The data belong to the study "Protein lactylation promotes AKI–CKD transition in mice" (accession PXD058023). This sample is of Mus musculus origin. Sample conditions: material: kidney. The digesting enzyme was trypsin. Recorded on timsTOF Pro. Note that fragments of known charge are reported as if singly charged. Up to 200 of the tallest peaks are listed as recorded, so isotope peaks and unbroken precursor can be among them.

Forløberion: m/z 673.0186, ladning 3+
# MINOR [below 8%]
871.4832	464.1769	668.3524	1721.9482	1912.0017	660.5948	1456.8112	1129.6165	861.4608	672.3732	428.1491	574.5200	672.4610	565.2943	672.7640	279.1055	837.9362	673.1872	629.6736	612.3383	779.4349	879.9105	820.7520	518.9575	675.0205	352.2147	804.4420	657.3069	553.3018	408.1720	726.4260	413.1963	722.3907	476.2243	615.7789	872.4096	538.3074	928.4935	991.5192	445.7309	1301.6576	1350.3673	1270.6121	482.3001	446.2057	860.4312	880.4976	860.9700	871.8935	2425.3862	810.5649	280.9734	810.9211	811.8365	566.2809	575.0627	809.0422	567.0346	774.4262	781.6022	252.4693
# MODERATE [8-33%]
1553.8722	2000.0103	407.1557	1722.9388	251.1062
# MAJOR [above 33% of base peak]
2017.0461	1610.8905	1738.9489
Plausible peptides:
1) DYQGPLK[+86.0368]EHEVTIFVR | 30%
Annotation:
2017.0461  p
1610.8905  y13
1738.9489  y14
1553.8722  y12
407.1557  b3
251.1062  a2
464.1769  b4
1456.8112  y11
861.4608  y14-NH3++
482.3001  internal-GPLK[+86.0368]
446.2057  internal-YQGP
860.9700  y14-H2O++